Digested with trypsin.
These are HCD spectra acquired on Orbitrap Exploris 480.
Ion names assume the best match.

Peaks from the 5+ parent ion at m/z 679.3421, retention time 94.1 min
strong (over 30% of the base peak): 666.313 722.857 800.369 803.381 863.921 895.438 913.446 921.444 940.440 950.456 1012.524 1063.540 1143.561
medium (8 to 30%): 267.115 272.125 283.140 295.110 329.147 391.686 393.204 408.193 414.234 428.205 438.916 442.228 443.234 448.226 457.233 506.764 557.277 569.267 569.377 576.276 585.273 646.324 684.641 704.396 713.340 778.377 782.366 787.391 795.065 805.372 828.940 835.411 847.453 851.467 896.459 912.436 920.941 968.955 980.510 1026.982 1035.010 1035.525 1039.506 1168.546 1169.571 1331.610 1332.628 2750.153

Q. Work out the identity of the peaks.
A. 569.27 = y5, 803.38 = y7, 940.44 = y8, 1039.51 = y9, 1168.55 = y10, 1331.61 = y11, 666.31 = y11^2+, 722.86 = y12^2+, 835.41 = y14^2+, 557.28 = y14^3+, 863.92 = y15^2+, 576.28 = y15^3+, 920.94 = y16^2+, 1035.01 = y18^2+, 585.27 = b5, 713.34 = b7, 800.37 = b8, 913.45 = b9, 457.23 = b9^2+, 1012.52 = b10, 506.76 = b10^2+, 896.46 = b26^3+, 408.19 = y3-17, 778.38 = y13-17^2+, 912.44 = y16-17^2+, 968.96 = y17-17^2+, 782.37 = b8-18, 391.69 = b8-18^2+, 895.44 = b9-18, 448.23 = b9-18^2+, 272.13 = int(GVD), 283.14 = int(GPQ), 329.15 = int(GGVD), 442.23 = int(VDLN), 921.44 = y16^2+ isotope

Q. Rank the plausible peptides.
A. YQGHVGASLVVGGVDLNGPQLYEVHPHGSYSR
Estimated probability: 0.99